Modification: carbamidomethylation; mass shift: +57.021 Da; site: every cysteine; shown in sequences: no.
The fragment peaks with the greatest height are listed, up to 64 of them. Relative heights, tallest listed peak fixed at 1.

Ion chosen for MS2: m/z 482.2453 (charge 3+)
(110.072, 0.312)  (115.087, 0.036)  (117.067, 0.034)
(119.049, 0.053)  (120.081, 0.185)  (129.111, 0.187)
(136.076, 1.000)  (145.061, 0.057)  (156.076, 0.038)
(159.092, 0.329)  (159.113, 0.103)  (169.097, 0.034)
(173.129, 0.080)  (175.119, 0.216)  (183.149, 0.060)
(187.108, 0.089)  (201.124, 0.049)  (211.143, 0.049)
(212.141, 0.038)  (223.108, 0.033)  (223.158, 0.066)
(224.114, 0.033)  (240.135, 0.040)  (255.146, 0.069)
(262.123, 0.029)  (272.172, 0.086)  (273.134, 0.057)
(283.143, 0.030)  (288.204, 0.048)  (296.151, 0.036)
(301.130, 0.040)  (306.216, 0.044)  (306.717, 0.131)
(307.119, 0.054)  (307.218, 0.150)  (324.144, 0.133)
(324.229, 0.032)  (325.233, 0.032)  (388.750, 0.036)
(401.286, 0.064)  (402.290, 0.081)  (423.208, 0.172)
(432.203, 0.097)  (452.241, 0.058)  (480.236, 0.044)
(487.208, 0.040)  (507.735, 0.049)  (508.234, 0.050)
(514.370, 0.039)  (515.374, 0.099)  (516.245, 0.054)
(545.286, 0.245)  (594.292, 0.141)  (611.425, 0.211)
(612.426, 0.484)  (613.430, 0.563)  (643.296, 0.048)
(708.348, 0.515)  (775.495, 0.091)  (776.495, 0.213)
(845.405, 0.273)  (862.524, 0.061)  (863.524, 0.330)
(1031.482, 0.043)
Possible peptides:
  GSIGVWHYICPR, 0.99
Modifications: only the fixed ones
Precursor mass error: +4.1 ppm
Explained intensity: 52%
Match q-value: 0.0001
Protein: Sodium-dependent neutral amino acid transporter SLC6A17 (SLC6A17, Q9H1V8)
Location: 127-138
Peaks accounted for: 110.072 imm. H | 117.067 a2 | 136.076 imm. Y | 145.061 b2 | 159.092 imm. W | 173.129 int(SI-CO) | 175.119 y1 | 201.124 int(SI) | 240.135 b3-H2O | 255.146 y2-NH3 | 272.172 y2 | 273.134 int(HY-CO) | 296.151 int(WH-CO) | 301.130 int(HY) | 324.144 int(WH) | 423.208 y6 2+ | 432.203 y3 | 480.236 int(GVWH) | 487.208 int(WHY) | 507.735 y7-NH3 2+ | 508.234 y7-NH3 2+ isotope | 516.245 y7 2+ | 545.286 y4 | 594.292 y9 2+ | 708.348 y5 | 845.405 y6 | 1031.482 y7

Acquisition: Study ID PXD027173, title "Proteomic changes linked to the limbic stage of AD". The sample comes from Homo sapiens. Sample conditions: material: brain tissue, entorhinal cortex; clinical group: Alzheimer's disease (Braak stage III-IV); extract: NAS-d3 chemical acetylation, unenriched peptides (global proteome and acetylome). Peptides were produced with trypsin as the protease. Instrument: Q Exactive HF, HCD.